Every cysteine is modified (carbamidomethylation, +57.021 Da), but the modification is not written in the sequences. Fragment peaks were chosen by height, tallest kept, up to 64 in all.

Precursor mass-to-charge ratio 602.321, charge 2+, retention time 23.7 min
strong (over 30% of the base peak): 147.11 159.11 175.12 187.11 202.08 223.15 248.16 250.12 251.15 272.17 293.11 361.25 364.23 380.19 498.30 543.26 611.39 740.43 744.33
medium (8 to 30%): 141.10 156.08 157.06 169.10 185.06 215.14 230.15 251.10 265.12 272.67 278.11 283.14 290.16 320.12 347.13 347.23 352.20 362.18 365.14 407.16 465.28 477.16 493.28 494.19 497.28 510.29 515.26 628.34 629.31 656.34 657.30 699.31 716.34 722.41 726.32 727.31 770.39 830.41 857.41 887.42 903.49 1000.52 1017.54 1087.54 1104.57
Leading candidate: VSNYELHITK
Match confidence: 99%
Formula: C54H86N14O17
Matched intensity: 51%
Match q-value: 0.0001
Protein's organism: Madurella mycetomatis
Observed mass: 1202.627 Da
Ions assigned:
* 147.11 = y1
* 159.11 = a2
* 169.10 = b2-H2O
* 187.11 = b2
* 230.15 = y2-H2O
* 248.16 = y2
* 283.14 = b3-H2O
* 347.13 = SNY-H2O internal
* 352.20 = HIT internal
* 361.25 = y3
* 362.18 = ELH-H2O internal
* 364.23 = LHI internal
* 365.14 = SNY internal
* 380.19 = ELH internal
* 407.16 = NYE internal
* 465.28 = LHIT internal
* 493.28 = ELHI internal
* 494.19 = SNYE internal
* 498.30 = y4
* 543.26 = YELH internal
* 611.39 = y5
* 722.41 = y6-H2O
* 740.43 = y6
* 903.49 = y7
* 1000.52 = y8-NH3
* 1017.54 = y8
* 1087.54 = y9-NH3
* 1104.57 = y9

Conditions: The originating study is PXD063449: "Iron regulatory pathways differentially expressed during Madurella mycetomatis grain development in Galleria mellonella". Sample organism: Madurella mycetomatis. Experimental condition: strain: MM55; material: mycelia; treatment: iron limitation; time: 7 days; medium: iron-deplete yeast nitrogen base with glucose and glutamine, pH 6.5; extract: SDS lysate, FASP tryptic digest. The protease used was trypsin. How were the spectra acquired? On Q Exactive, using HCD.